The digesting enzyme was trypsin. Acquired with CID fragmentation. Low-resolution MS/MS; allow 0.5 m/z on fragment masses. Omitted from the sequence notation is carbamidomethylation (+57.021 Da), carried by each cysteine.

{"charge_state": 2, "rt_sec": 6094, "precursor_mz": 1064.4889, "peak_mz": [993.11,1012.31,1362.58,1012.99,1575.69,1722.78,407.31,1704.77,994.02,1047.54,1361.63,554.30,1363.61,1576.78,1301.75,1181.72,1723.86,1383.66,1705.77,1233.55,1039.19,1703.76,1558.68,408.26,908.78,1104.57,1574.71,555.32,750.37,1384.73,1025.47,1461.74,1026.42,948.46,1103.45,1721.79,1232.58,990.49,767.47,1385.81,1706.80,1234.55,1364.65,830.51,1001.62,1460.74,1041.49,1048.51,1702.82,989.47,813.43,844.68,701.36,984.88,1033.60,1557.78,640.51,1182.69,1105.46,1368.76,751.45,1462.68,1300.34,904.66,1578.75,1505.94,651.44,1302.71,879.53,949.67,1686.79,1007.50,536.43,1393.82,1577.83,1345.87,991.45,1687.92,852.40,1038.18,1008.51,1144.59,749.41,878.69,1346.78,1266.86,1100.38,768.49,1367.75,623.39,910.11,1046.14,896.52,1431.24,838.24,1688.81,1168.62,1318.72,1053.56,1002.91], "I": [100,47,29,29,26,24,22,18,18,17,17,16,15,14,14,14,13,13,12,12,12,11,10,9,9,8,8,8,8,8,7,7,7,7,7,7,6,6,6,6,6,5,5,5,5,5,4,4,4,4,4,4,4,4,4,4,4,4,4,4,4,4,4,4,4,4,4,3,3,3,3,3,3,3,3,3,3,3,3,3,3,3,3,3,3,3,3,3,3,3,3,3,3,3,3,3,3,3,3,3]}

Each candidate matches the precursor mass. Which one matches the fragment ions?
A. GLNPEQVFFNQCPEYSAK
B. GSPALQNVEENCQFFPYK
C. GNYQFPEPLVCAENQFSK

Answer: B
The b and y ions that match come to 0 for A, 15 for B and 3 for C.

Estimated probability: 99%
Fragment assignments: 407.31 is y3, 554.30 is y4 or b6, 640.51 is a7, 651.44 is b7-NH3, 701.36 is y5, 749.41 is b8-H2O, 750.37 is b8-NH3, 751.45 is b8-NH3 M+1, 767.47 is b8, 768.49 is b8 M+1, 879.53 is b9-NH3, 896.52 is b9, 908.78 is y14^2, 989.47 is y7, 1007.50 is b10-H2O, 1025.47 is b10, 1103.45 is y8, 1232.58 is y9, 1361.63 is y10, 1460.74 is y11, 1702.82 is y13, 1703.76 is b15-H2O, 1704.77 is b15-NH3, 1705.77 is b15-NH3 M+1, 1721.79 is b15